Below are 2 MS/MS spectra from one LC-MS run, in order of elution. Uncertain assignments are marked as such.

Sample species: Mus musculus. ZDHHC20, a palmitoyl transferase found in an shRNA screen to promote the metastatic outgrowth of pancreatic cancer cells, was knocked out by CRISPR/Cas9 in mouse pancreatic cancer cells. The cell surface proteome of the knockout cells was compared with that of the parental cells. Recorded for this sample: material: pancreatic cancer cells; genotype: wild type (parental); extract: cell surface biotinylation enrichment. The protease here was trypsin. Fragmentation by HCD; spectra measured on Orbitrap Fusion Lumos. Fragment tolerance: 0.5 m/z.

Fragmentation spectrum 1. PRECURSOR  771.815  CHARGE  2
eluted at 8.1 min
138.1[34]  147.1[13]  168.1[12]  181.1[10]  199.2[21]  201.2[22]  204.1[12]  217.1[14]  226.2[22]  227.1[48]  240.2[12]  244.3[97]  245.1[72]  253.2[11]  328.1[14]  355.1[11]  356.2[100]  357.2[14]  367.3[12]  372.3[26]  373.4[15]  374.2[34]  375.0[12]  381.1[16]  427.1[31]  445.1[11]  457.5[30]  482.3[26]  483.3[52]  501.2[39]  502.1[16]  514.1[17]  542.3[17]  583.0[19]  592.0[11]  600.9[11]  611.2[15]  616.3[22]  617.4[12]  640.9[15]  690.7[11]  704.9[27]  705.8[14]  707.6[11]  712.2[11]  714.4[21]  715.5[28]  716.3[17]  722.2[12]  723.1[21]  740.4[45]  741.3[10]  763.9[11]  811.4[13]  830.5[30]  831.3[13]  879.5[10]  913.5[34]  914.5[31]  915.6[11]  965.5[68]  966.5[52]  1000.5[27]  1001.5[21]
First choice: EDEAST[+79.9663]DVDEKPK
Estimated probability: 70%
Lower-ranked matches: EDEAS[+79.9663]TDVDEKPK (30%)
The site of the modification is ambiguous.
Assignments (best match):
138.1[34](none)  147.1[13](y1)  168.1[12](none)  181.1[10](none)  199.2[21](none)  201.2[22](none)  204.1[12](none)  217.1[14](a2)  226.2[22](y2-H2O)  227.1[48](b2-H2O)  240.2[12](none)  244.3[97](y2)  245.1[72](none)  253.2[11](none)  328.1[14](none)  355.1[11](none)  356.2[100](b3-H2O)  357.2[14](b3-H2O M+1)  367.3[12](none)  372.3[26](y3)  373.4[15](none)  374.2[34](b3)  375.0[12](b3 M+1)  381.1[16](none)  427.1[31](b4-H2O)  445.1[11](b4)  457.5[30](none)  482.3[26](none)  483.3[52](y4-H2O)  501.2[39](y4)  502.1[16](y4 M+1)  514.1[17](none)  542.3[17](none)  583.0[19](none)  592.0[11](none)  600.9[11](none)  611.2[15](none)  616.3[22](y5)  617.4[12](none)  640.9[15](none)  690.7[11](none)  704.9[27](none)  705.8[14](none)  707.6[11](none)  712.2[11](none)  714.4[21](none)  715.5[28](y6)  716.3[17](none)  722.2[12](none)  723.1[21](precursor-H3PO4^2)  740.4[45](none)  741.3[10](none)  763.9[11](none)  811.4[13](none)  830.5[30](y7)  831.3[13](y7 M+1)  879.5[10](none)  913.5[34](y8-H3PO4)  914.5[31](none)  915.6[11](none)  965.5[68](none)  966.5[52](none)  1000.5[27](y9-H3PO4)  1001.5[21](y9-H3PO4 M+1)

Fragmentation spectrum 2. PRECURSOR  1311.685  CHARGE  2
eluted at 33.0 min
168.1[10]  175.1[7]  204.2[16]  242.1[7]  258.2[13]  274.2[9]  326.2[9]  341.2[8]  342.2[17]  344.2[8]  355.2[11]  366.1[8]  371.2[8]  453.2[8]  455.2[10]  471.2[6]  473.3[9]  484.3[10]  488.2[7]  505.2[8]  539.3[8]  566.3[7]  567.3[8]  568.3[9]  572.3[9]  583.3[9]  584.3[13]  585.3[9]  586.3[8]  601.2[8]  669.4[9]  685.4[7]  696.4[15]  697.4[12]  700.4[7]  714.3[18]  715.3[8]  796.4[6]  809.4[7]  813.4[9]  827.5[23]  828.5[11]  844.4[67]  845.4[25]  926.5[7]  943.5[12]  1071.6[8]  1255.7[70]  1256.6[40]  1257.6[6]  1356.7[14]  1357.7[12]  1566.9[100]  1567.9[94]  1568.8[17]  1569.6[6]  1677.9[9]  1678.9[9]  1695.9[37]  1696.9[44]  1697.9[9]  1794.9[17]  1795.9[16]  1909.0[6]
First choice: LLQETELVEPLTPSGAVPNQAQMR picked at isotope +1
Estimated probability: 99%
Assignments:
168.1[10](none)  175.1[7](y1)  204.2[16](none)  242.1[7](none)  258.2[13](none)  274.2[9](none)  326.2[9](none)  341.2[8](none)  342.2[17](none)  344.2[8](none)  355.2[11](b3)  366.1[8](none)  371.2[8](none)  453.2[8](none)  455.2[10](none)  471.2[6](none)  473.3[9](none)  484.3[10](b4)  488.2[7](y4-NH3)  505.2[8](y4)  539.3[8](none)  566.3[7](none)  567.3[8](b5-H2O)  568.3[9](b5-NH3)  572.3[9](none)  583.3[9](none)  584.3[13](none)  585.3[9](none)  586.3[8](none)  601.2[8](none)  669.4[9](none)  685.4[7](none)  696.4[15](b6-H2O)  697.4[12](none)  700.4[7](none)  714.3[18](b6)  715.3[8](b6 M+1)  796.4[6](none)  809.4[7](b7-H2O)  813.4[9](none)  827.5[23](b7)  828.5[11](b7 M+1)  844.4[67](y7)  845.4[25](y7 M+1)  926.5[7](b8)  943.5[12](y8)  1071.6[8](y10)  1255.7[70](y12)  1256.6[40](y12 M+1)  1257.6[6](none)  1356.7[14](y13)  1357.7[12](y13 M+1)  1566.9[100](y15)  1567.9[94](y15 M+1)  1568.8[17](none)  1569.6[6](none)  1677.9[9](y16-H2O)  1678.9[9](none)  1695.9[37](y16)  1696.9[44](y16 M+1)  1697.9[9](none)  1794.9[17](y17)  1795.9[16](y17 M+1)  1909.0[6](none)